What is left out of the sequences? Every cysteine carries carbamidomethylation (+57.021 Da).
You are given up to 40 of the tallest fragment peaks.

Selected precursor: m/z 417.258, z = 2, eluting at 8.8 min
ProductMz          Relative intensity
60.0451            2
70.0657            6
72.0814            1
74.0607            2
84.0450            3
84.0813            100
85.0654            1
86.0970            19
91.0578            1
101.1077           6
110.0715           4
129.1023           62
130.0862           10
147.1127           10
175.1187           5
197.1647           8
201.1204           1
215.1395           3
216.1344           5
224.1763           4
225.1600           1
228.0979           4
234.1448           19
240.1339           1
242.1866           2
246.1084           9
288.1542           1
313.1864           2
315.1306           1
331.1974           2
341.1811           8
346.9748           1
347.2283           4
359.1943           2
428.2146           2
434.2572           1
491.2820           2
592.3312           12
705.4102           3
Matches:
#1 KLTGSISK	99%
PTMs: none
Monoisotopic mass: 832.5018 Da
Explained intensity: 85%
Cleavages seen: 7 of 7
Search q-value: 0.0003
Stretches of unproven order: none
Assigned peaks: {"imm(S)": 60.05, "imm(T)": 74.06, "imm(K-NH3)": 84.08, "imm(L/I)": 86.10, "a1": 101.11, "y1-H2O": 129.10, "y1-NH3": 130.09, "y1": 147.11, "y2-H2O": 216.13, "b2-H2O": 224.18, "b2-NH3": 225.16, "int(TGS-H2O)": 228.10, "y2": 234.14, "b2": 242.19, "int(TGS)": 246.11, "y6-NH3^2": 288.15, "y3": 347.23, "int(LTGS)": 359.19, "y4": 434.26, "y5": 491.28, "y6": 592.33, "y7": 705.41}

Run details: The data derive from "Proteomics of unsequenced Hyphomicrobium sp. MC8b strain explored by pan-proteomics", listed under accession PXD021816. Species of origin: Hyphomicrobium sp. MC8b. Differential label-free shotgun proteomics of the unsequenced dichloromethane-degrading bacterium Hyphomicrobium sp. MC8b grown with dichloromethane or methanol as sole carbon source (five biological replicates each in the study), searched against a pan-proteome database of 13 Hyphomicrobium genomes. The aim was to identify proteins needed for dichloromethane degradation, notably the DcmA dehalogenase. Recorded for this sample: strain: MC8b; material: cells; medium: mineral minimal medium; time: exponential phase; genome: PRJEB40967. Digested with trypsin. Recorded on Q Exactive HF.